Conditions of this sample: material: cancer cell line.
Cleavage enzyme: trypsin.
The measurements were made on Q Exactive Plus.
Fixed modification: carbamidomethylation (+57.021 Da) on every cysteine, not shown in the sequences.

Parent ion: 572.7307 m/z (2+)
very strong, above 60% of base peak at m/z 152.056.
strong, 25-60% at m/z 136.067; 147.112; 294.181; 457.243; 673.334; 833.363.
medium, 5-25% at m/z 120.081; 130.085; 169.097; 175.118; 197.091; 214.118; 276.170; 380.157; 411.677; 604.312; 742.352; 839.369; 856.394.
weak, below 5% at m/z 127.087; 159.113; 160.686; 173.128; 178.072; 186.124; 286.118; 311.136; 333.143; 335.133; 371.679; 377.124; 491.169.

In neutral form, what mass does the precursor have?
It comes to 1143.447 Da, via (m/z − 1.00728) × 2.

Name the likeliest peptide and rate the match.
VNCS[+79.9663]FYFK
Match confidence: confident, 99%

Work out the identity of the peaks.
y1 = 147.112, y2 = 294.181, y3 = 457.243, y4 = 604.312, b2 = 214.118, y1-NH3 = 130.085, y2-H2O = 276.170, y5-H3PO4 = 673.334, y6-H3PO4 = 833.363, b2-NH3 = 197.091, a2 = 186.124, internal FY = 311.136, imm F = 120.081